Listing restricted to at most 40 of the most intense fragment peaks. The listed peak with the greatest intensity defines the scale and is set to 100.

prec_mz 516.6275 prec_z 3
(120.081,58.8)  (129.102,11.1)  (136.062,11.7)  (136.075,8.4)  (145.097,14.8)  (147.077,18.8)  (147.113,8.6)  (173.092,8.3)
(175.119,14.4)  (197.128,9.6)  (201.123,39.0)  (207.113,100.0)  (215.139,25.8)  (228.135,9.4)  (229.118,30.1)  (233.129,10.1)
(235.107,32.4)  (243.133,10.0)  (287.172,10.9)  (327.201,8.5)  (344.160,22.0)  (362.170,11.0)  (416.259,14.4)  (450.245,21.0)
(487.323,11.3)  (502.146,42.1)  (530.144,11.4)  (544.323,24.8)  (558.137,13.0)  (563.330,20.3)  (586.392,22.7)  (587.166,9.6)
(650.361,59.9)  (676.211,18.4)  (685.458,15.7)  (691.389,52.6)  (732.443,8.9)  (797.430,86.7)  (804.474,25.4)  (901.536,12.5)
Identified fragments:
y5: 586.392
y6: 685.458
a2: 145.097
y8: 901.536
y4: 487.323
y1-H2O: 129.102
y1: 147.113
Imm-Y: 136.075
b2: 173.092
Possible identities:
1. TAPYTISEVVQVLK, probability 0.90
Cleavages seen: 6 of 13
Order not fixed by the main ion series: T1-A2, P3-I6, S7-E8, Q11-L13
Apparently also in the isolation window: SFFSIFQR/2 at m/z 516.27, with y1 175.119, b2 235.107, y3 450.245, y4 563.330, y5 650.361, y6 797.430

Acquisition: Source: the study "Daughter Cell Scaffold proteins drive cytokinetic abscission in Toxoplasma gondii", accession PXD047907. Sample species: Toxoplasma gondii GT1. The study characterises Daughter Cell Scaffold proteins (DCS1, DCS2, PP2A-B2/DCS3) needed for cytokinetic abscission in Toxoplasma gondii tachyzoites. HA-tagged auxin-degradable strains and the parental Tir1 strain were used in anti-HA co-immunoprecipitations, with input and bound fractions analysed by mass spectrometry to find interacting partners. Sample details: material: tachyzoites. The digesting enzyme was trypsin. Note that the instrument was Q Exactive.